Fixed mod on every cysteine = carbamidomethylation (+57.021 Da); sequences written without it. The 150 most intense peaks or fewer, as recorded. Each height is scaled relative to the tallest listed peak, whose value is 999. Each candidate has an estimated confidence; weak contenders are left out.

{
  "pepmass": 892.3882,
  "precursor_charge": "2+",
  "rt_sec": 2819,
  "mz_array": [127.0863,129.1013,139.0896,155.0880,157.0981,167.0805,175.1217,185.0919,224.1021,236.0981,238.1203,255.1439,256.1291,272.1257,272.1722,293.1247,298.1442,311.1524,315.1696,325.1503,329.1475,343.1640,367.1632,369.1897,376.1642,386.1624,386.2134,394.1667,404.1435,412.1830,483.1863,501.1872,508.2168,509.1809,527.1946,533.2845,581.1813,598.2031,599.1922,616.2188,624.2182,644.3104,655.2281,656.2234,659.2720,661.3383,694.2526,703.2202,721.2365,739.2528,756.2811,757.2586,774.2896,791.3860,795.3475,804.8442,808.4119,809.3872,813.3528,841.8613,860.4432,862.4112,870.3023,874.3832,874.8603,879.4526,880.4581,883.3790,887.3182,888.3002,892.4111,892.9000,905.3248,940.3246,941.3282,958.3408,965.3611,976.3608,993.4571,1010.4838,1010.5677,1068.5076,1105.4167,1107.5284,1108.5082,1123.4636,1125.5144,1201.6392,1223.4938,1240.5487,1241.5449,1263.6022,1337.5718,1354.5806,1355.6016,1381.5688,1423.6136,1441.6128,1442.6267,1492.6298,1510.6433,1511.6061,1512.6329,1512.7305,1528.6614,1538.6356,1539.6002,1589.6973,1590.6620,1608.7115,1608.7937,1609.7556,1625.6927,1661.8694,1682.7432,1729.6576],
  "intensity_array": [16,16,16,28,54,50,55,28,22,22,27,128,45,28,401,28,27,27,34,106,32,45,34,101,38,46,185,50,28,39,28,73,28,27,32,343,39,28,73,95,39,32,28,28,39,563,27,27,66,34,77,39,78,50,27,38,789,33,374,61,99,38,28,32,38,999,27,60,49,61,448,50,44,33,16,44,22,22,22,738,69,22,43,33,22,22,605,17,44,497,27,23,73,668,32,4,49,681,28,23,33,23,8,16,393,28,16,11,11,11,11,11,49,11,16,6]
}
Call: TGPSSNDDMAFQFNPR - confident
PTMs: none; Theoretical neutral mass: 1782.7631 Da; Share of listed intensity explained: 81%; Bonds covered: 15 of 15; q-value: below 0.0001
Assignments: int PS-CO (157.0981) | int PS-H2O (167.0805) | y1 (175.1217) | int PS (185.0919) | b3-H2O (238.1203) | y2-NH3 (255.1439) | b3 (256.1291) | int PSS (272.1257) | y2 (272.1722) | b4-H2O (325.1503) | int GPSS (329.1475) | b4 (343.1640) | y3-NH3 (369.1897) | y3 (386.2134) | int SSND (404.1435) | b5-H2O (412.1830) | y4 (533.2845) | int PSSNDD (616.2188) | y5-NH3 (644.3104) | b7 (659.2720) | y5 (661.3383) | b8-H2O (756.2811) | b8-NH3 (757.2586) | b8 (774.2896) | y6-NH3 (791.3860) | y14-NH3^2 (804.8442) | y6 (808.4119) | y14^2 (813.3528) | y15^2 (841.8613) | y7-NH3 (862.4112) | y7 (879.4526) | y7 iso1 (880.4581) | precursor-H2O^2 (883.3790) | b9-H2O (887.3182) | b9-NH3 (888.3002) | b9 (905.3248) | b10-H2O (958.3408) | b10 (976.3608) | y8-NH3 (993.4571) | y8 (1010.4838) | b11-H2O (1105.4167) | y9-NH3 (1108.5082) | y9 (1125.5144) | y10-NH3 (1223.4938) | y10 (1240.5487) | y10 iso1 (1241.5449) | y11-NH3 (1337.5718) | y11 (1354.5806) | y12-H2O (1423.6136) | y12 (1441.6128) | y12 iso1 (1442.6267) | y13-H2O (1510.6433) | y13-NH3 (1511.6061) | b14 (1512.6329) | y13 (1528.6614) | y14 (1625.6927) | y15 (1682.7432)

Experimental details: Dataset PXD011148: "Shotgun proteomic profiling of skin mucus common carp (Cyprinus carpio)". The sample was prepared from Cyprinus carpio. Experimental condition: material: skin mucus; treatment: Ichthyophthirius multifiliis exposure by cohabitation; time: 1 day post-exposure; group: exposed 1 day. Protease for the digest: trypsin. The spectra were recorded on TripleTOF 5600.